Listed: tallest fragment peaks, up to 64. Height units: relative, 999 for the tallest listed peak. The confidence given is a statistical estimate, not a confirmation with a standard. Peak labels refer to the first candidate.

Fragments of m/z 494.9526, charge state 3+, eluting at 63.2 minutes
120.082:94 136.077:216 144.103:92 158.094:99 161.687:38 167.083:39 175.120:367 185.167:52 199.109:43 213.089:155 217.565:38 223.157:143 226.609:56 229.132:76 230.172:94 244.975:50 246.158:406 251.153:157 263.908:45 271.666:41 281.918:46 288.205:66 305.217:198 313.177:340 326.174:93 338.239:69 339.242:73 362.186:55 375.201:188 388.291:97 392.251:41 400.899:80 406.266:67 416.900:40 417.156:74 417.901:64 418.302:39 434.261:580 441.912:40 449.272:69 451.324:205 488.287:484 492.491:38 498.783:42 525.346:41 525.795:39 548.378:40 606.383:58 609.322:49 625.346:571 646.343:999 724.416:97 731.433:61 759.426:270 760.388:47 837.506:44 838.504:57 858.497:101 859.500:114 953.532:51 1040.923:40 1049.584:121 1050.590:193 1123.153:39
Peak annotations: 175.120 y1 | 246.158 y2 | 375.201 y3 | 488.287 y4 | 625.346 y5 | 313.177 y5^2+ | 724.416 y6 | 837.506 y7 | 1049.584 y9 | 434.261 b1 | 646.343 b3 | 759.426 b4 | 858.497 b5 | 158.094 y1-NH3 | 229.132 y2-NH3 | 406.266 a1 | 731.433 a4 | 213.089 PD internal | 223.157 HL-CO internal | 251.153 HL internal | 326.174 PDL internal | 305.217 cleaved tag
Best hit: [+304.2071]-EPDLVHLEAR, probability 99%
Modifications: a TMTpro tag on the N-terminus
Formula: C59[13C]7H108N16[15N]2O20
Calculated monoisotopic mass: 1481.8163 Da
Intensity explained: 67%
Cleavages seen: 8 of 9
Source protein: VPS10 domain-containing receptor SorCS1 (Sorcs1, Q9JLC4)
Position in protein: 328-337
Taxon: Mus musculus
Measured neutral mass: 1481.836 Da
Residues the ladder does not order: P2-D3

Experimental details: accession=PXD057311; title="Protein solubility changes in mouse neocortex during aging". Sample: Mus musculus. The sample: run type: fraction series; material: neocortex; fraction: basic pH fraction 42. Protease used: trypsin. The spectra come from Orbitrap Exploris 480, and fragmentation was by HCD.